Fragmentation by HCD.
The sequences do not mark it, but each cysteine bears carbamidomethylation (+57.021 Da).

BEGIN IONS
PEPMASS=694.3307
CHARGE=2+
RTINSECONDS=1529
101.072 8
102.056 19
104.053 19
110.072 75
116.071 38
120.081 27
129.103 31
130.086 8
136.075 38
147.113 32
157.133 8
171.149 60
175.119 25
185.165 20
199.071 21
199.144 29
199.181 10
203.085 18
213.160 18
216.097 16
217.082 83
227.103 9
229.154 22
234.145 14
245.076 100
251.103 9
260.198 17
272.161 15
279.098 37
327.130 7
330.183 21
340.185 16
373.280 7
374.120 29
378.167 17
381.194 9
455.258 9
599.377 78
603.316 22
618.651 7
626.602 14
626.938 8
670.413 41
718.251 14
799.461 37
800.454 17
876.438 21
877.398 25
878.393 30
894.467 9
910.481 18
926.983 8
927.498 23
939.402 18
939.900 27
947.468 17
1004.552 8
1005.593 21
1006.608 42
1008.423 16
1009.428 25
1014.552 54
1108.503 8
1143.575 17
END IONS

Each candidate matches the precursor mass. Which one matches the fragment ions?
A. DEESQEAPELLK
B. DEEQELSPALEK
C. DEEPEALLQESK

Candidate A. Matched b and y ions per candidate: 11 for A, 5 for B and 6 for C.

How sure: 99%
Assigned peaks: y1 = 147.113, y2 = 260.198, y3 = 373.280, y5 = 599.377, y6 = 670.413, y7 = 799.461, y9 = 1014.552, y10 = 1143.575, b2 = 245.076, b3 = 374.120, b6 = 718.251, y1-H2O = 129.103, y1-NH3 = 130.086, y8-NH3 = 910.481, y8-H2O 2+ = 455.258, a2 = 217.082, PEL internal = 340.185, immonium Q = 101.072, immonium E = 102.056